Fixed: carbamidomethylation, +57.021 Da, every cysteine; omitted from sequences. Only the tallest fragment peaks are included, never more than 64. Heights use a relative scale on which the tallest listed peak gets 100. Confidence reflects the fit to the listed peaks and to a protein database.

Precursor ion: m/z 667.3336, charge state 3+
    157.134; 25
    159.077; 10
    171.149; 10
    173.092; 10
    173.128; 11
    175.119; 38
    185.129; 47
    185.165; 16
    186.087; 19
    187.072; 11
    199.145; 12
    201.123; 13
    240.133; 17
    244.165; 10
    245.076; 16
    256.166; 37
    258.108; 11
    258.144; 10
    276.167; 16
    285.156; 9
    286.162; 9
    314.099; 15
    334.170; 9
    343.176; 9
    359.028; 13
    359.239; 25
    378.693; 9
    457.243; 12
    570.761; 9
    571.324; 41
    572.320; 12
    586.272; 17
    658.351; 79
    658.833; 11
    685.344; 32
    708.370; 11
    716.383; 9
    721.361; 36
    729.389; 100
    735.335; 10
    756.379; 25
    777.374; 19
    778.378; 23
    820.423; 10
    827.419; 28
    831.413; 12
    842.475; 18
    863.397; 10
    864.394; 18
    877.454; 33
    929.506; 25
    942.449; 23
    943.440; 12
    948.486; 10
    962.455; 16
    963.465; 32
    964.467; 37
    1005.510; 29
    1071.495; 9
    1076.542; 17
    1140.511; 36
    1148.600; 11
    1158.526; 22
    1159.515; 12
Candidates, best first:
- RAPCTVAADESLASPDALR: 99%
Bond coverage: 12 of 18
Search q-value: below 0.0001
Protein match: o-succinylbenzoate synthase (menC, Q1D6J8)
Residues: 254-272
Organism: Myxococcus xanthus
Stretches of unproven order: R1-T5, P15-D16, A17-L18
Assignments:
729.389: y7
658.351: y6
185.129: internal LA
571.324: y5
175.119: y1
1140.511: b11-H2O
685.344: b6
827.419: b8
359.239: y3
157.134: internal LA-CO
929.506: y9
756.379: b7
942.449: b9
1158.526: b11
842.475: y8
586.272: b5
245.076: internal DE
201.123: internal TV
457.243: y4-NH3
173.128: internal TV-CO
187.072: internal AD
258.108: internal AAD
159.077: internal AS
1071.495: b10
286.162: y5++
334.170: b6-H2O++
343.176: b6++
378.693: b7++
570.761: b11-H2O++
Likely co-fragmented peptide: GVTAGAGVGVDFQR, charge 2, m/z 667.35; its peaks: b3 258.144, y6 721.361, y8 877.454, y9 948.486, y10 1005.510, y11 1076.542

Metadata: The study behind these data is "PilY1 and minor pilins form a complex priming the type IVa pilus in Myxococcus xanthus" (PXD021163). This one is from Myxococcus xanthus DK 1622. Sample conditions: strain: DK1622 derivative. The enzyme used for digestion was trypsin. Data acquired on Q Exactive.